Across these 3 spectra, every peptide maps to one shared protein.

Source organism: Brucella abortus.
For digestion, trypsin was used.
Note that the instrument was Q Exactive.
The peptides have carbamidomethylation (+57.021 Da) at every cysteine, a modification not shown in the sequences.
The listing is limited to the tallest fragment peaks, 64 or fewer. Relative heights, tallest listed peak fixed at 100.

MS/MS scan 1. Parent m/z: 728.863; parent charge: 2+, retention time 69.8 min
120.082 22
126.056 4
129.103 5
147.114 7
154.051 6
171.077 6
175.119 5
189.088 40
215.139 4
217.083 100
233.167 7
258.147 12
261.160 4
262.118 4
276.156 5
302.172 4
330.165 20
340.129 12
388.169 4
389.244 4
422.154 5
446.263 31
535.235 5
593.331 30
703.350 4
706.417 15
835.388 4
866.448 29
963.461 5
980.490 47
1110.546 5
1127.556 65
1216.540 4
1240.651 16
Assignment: SEIFNCLFGLEK (0.99)
Fragment matches:
120.082 22 imm. F
126.056 4 unassigned
129.103 5 y1-18
147.114 7 y1
154.051 6 unassigned
171.077 6 unassigned
175.119 5 unassigned
189.088 40 a2
215.139 4 unassigned
217.083 100 b2
233.167 7 internal IF-28
258.147 12 y2-18
261.160 4 internal IF
262.118 4 internal FN
276.156 5 y2
302.172 4 a3
330.165 20 b3
340.129 12 unassigned
388.169 4 internal NCL
389.244 4 y3
422.154 5 internal FNC
446.263 31 y4
535.235 5 internal IFNC
593.331 30 y5
703.350 4 unassigned
706.417 15 y6
835.388 4 unassigned
866.448 29 y7
963.461 5 y8-17
980.490 47 y8
1110.546 5 unassigned
1127.556 65 y9
1216.540 4 unassigned
1240.651 16 y10

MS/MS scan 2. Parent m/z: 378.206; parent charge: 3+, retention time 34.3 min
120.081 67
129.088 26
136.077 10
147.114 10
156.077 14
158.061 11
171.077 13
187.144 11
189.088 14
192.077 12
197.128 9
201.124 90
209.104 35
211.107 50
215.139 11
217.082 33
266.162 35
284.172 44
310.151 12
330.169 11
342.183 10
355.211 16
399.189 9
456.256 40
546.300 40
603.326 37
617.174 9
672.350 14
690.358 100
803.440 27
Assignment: ITDISFTAHK (0.99)
Fragment matches:
120.081 67 imm. F
129.088 26 unassigned
136.077 10 unassigned
147.114 10 y1
156.077 14 unassigned
158.061 11 unassigned
171.077 13 unassigned
187.144 11 a2
189.088 14 internal TD-28
192.077 12 unassigned
197.128 9 b2-18
201.124 90 internal IS
209.104 35 internal AH
211.107 50 unassigned
215.139 11 b2
217.082 33 internal TD
266.162 35 y2-18
284.172 44 y2
310.151 12 internal TAH
330.169 11 b3
342.183 10 unassigned
355.211 16 y3
399.189 9 unassigned
456.256 40 y4
546.300 40 unassigned
603.326 37 y5
617.174 9 unassigned
672.350 14 y6-18
690.358 100 y6
803.440 27 y7

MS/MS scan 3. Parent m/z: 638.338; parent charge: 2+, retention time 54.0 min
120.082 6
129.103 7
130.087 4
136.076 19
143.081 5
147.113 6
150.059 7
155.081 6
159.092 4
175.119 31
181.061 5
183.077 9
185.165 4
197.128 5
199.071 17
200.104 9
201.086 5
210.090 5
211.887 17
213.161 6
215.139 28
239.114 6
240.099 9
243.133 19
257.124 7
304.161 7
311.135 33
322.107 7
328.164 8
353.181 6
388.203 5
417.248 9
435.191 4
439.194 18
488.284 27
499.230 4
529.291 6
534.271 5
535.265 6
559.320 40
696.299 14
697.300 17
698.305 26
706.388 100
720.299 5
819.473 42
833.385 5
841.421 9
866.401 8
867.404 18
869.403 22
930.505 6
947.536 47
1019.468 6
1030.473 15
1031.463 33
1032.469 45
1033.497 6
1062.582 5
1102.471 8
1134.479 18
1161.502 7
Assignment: EAQQLFAAIER (0.99)
Fragment matches:
120.082 6 imm. F
129.103 7 unassigned
130.087 4 unassigned
136.076 19 unassigned
143.081 5 internal AA
147.113 6 unassigned
150.059 7 unassigned
155.081 6 unassigned
159.092 4 unassigned
175.119 31 y1
181.061 5 unassigned
183.077 9 b2-18
185.165 4 unassigned
197.128 5 unassigned
199.071 17 unassigned
200.104 9 internal AQ
201.086 5 b2
210.090 5 unassigned
211.887 17 unassigned
213.161 6 unassigned
215.139 28 internal IE-28
239.114 6 unassigned
240.099 9 unassigned
243.133 19 internal IE
257.124 7 internal QQ
304.161 7 y2
311.135 33 b3-18
322.107 7 unassigned
328.164 8 internal AQQ
353.181 6 unassigned
388.203 5 unassigned
417.248 9 y3
435.191 4 unassigned
439.194 18 b4-18
488.284 27 y4
499.230 4 unassigned
529.291 6 y9-18^2
534.271 5 unassigned
535.265 6 unassigned
559.320 40 y5
696.299 14 unassigned
697.300 17 unassigned
698.305 26 unassigned
706.388 100 y6
720.299 5 unassigned
819.473 42 y7
833.385 5 unassigned
841.421 9 b8-18
866.401 8 unassigned
867.404 18 unassigned
869.403 22 unassigned
930.505 6 y8-17
947.536 47 y8
1019.468 6 unassigned
1030.473 15 unassigned
1031.463 33 unassigned
1032.469 45 unassigned
1033.497 6 unassigned
1062.582 5 unassigned
1102.471 8 unassigned
1134.479 18 unassigned
1161.502 7 unassigned

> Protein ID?
RbsA-2, ribose ABC transporter, ATP-binding protein (rbsA-2, Q57BP4).

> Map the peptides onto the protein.
EAQQLFAAIER (176-186), ITDISFTAHK (269-278), SEIFNCLFGLEK (293-304).

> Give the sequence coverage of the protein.
They cover 33 of 492 residues (7%).